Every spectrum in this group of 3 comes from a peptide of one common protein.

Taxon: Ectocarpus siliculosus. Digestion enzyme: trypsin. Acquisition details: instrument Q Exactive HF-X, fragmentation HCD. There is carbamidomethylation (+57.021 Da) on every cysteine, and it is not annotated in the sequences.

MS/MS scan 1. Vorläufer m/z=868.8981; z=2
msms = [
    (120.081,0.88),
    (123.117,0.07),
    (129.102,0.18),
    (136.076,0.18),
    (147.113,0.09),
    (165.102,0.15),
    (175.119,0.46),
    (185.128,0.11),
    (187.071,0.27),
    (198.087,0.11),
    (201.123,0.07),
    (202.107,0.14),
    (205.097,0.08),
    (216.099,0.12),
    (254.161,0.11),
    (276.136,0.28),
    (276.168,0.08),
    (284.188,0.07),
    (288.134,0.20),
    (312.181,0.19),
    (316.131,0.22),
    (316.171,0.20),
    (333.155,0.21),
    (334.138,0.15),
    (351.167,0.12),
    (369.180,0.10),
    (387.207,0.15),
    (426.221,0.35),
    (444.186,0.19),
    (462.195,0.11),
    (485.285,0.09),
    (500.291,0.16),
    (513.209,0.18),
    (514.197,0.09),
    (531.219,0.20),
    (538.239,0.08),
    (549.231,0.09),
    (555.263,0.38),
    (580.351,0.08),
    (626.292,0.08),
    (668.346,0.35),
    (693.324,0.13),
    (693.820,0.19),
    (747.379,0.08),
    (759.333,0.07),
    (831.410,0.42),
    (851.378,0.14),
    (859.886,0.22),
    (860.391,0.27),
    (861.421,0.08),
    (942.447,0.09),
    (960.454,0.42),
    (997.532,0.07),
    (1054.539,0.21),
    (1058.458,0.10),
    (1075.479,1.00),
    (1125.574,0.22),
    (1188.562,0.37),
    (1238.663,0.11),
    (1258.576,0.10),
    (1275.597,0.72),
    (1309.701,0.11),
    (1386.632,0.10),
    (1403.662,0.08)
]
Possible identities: {"EGFQSIDEYLENHR": 0.99}
Interpreted peaks: 120.08 = Imm-F, 136.08 = Imm-Y, 175.12 = y1, 187.07 = b2, 198.09 = internal-QS-H2O, 201.12 = internal-SI, 205.10 = internal-GF, 216.10 = internal-QS, 276.14 = internal-FQ, 312.18 = y2, 316.13 = b3-H2O, 333.16 = internal-GFQ, 334.14 = b3, 426.22 = y3, 444.19 = b4-H2O, 462.20 = b4, 531.22 = b5-H2O, 538.24 = y8++, 549.23 = b5, 555.26 = y4, 668.35 = y5, 693.32 = y11-H2O++, 693.82 = y11-NH3++, 759.33 = b7-H2O, 831.41 = y6, 859.89 = precursor-H2O++, 860.39 = precursor-NH3++, 942.45 = y7-H2O, 960.45 = y7, 1058.46 = y8-NH3, 1075.48 = y8, 1188.56 = y9, 1258.58 = y10-NH3, 1275.60 = y10, 1386.63 = y11-NH3, 1403.66 = y11

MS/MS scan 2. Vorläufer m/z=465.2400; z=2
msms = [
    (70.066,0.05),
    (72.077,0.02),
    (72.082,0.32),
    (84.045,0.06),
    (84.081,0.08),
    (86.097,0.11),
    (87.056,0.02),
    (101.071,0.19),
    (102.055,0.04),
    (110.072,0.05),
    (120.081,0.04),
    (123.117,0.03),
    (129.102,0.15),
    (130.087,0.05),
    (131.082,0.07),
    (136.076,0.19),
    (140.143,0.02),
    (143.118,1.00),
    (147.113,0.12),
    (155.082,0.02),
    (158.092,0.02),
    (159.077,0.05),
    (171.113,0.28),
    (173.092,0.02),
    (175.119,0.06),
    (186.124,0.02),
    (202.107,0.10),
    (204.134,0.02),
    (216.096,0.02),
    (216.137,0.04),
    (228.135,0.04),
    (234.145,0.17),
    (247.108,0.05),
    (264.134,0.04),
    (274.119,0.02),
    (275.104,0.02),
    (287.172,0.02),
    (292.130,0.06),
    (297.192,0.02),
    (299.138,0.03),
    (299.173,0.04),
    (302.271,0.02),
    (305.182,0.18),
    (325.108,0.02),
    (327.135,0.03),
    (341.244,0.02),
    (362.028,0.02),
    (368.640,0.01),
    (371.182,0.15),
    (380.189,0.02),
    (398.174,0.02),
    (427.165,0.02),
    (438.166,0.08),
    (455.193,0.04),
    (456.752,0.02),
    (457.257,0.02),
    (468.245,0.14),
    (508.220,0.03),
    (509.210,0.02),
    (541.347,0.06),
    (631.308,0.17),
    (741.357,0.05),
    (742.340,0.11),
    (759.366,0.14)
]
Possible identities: {"AVQYYASK": 0.99}
Interpreted peaks: 72.08 = Imm-V, 84.05 = Imm-Q-NH3, 84.08 = Imm-K-NH3, 101.07 = Imm-Q, 129.10 = y1-H2O, 130.09 = y1-NH3, 131.08 = internal-AS-CO, 136.08 = Imm-Y, 143.12 = a2, 147.11 = y1, 159.08 = internal-AS, 171.11 = b2, 216.14 = y2-H2O, 228.14 = internal-VQ, 234.15 = y2, 264.13 = internal-QY-CO, 287.17 = y3-H2O, 292.13 = internal-QY, 299.14 = internal-YY-CO, 299.17 = b3, 305.18 = y3, 327.14 = internal-YY, 371.18 = y6-H2O++, 380.19 = y6++, 398.17 = internal-YYA, 455.19 = internal-QYY, 468.25 = y4, 631.31 = y5, 741.36 = y6-H2O, 742.34 = y6-NH3, 759.37 = y6

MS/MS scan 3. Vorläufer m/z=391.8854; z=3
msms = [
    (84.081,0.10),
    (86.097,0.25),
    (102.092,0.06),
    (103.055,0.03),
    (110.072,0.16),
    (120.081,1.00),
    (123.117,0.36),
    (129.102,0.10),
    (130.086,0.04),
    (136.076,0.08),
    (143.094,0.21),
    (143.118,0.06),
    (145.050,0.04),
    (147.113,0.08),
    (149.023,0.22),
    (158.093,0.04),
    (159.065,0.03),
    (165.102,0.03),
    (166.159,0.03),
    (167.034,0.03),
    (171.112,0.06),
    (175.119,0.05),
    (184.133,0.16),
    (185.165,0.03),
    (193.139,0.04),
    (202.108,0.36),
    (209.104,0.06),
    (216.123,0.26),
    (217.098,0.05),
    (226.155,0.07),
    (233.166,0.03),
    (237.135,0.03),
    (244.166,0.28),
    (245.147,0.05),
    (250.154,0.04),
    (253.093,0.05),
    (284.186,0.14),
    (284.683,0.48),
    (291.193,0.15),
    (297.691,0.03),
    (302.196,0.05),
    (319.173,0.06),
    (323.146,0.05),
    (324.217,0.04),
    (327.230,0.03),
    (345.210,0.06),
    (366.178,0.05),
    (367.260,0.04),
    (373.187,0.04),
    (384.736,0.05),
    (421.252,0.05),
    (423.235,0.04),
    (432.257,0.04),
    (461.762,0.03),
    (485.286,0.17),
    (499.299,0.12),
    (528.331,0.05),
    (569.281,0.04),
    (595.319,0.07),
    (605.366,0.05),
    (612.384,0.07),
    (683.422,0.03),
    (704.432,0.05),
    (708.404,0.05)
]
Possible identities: {"FNAHVFITPK": 0.99}
Interpreted peaks: 84.08 = Imm-K-NH3, 86.10 = Imm-L/I, 110.07 = Imm-H, 120.08 = Imm-F, 129.10 = y1-H2O, 130.09 = y1-NH3, 147.11 = y1, 226.16 = y2-H2O, 244.17 = y2, 323.15 = internal-NAH, 345.21 = y3, 421.25 = y7++, 569.28 = b5, 605.37 = y5, 704.43 = y6

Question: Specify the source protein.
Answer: Imm downregulated 15 (Esi_0008_0225, D7G761).

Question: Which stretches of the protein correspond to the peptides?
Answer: EGFQSIDEYLENHR (180-193), AVQYYASK (273-280), FNAHVFITPK (311-320).

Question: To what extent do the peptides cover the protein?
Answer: covered=32; length=393 residues; coverage=8%